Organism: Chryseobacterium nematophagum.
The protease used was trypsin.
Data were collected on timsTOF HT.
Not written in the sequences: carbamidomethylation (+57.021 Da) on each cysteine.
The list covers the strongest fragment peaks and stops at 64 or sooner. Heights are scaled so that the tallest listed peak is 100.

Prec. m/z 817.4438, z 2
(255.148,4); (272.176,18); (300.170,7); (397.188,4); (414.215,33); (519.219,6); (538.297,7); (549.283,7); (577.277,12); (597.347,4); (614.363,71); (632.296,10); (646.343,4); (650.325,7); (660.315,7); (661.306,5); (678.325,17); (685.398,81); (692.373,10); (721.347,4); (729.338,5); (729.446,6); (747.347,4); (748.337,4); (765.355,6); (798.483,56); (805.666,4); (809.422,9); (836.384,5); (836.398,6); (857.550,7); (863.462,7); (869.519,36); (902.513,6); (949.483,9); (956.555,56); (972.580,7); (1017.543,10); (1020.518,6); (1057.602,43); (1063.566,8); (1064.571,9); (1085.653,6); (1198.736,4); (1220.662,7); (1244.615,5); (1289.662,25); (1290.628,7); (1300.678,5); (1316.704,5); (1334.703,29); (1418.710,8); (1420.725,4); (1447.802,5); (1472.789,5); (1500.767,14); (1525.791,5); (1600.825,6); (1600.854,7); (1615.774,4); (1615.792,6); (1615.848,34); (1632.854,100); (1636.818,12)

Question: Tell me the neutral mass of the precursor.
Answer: 1632.873 Da, where the mass equals 2 times (m/z − 1.00728).

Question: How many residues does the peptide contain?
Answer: 15 residues.

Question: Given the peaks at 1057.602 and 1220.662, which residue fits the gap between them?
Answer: A difference of 163.060 is observed; it matches tyrosine (Y), residue mass 163.063.

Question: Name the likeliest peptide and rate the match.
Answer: WINYTSAIAPAGLTR
Assignment confidence: confident, 99%
Alternatives: n/a

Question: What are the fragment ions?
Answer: 614.363 [y6], 685.398 [y7], 798.483 [y8], 869.519 [y9], 956.555 [y10], 1057.602 [y11], 1220.662 [y12], 1334.703 [y13], 1447.802 [y14], 300.170 [b2], 414.215 [b3], 577.277 [b4], 678.325 [b5], 765.355 [b6], 836.398 [b7], 949.483 [b8], 1020.518 [b9], 1316.704 [y13-18], 397.188 [b3-17], 660.315 [b5-18], 661.306 [b5-17], 747.347 [b6-18], 748.337 [b6-17], 272.176 [a2], 549.283 [a4]